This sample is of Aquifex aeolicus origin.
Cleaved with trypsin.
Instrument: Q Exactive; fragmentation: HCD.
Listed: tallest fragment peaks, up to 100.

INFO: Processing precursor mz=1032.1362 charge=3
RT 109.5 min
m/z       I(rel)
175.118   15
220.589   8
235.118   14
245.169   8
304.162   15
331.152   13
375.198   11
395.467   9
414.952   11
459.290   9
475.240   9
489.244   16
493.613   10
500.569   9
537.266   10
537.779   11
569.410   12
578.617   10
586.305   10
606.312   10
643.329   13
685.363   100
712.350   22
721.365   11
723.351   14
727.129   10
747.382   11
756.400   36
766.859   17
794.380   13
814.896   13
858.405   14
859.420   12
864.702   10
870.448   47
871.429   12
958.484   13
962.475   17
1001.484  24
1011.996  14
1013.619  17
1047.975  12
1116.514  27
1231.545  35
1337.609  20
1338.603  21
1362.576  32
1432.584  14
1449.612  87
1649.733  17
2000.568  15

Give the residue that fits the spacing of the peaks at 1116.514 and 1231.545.
The step is 115.031; aspartate (D) has residue mass 115.027 and matches it.

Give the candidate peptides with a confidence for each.
NPHPHYIVGGVNC[Carbamidomethyl]SISMDDMNAPVNAER - 0.99

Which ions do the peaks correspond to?
| m/z | ion |
|---|---|
| 175.118 | y(1) |
| 235.118 | int PH |
| 304.162 | y(2) |
| 331.152 | b(3)-H2O |
| 375.198 | y(3) |
| 489.244 | y(4) |
| 586.305 | b(11)++ |
| 643.329 | b(12)++ |
| 685.363 | y(6) |
| 723.351 | b(13)++ |
| 756.400 | y(7) |
| 766.859 | b(14)++ |
| 814.896 | b(15)-NH3++ |
| 858.405 | b(16)-NH3++ |
| 859.420 | b(7) |
| 870.448 | y(8) |
| 958.484 | b(8) |
| 1001.484 | y(9) |
| 1116.514 | y(10) |
| 1231.545 | y(11) |
| 1362.576 | y(12) |
| 1432.584 | y(13)-NH3 |
| 1449.612 | y(13) |
| 1649.733 | y(15) |

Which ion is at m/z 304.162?
m/z 304.162 is labelled y(2), which refers to the last 2 residues (ER), charge 1+.

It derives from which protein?
Hydrogenase large subunit (mbhL1, O66895), residues 235 to 262.

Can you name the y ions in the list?
y1, y2, y3, y4, y6, y7, y8, y9, y10, y11, y12, y13 and y15.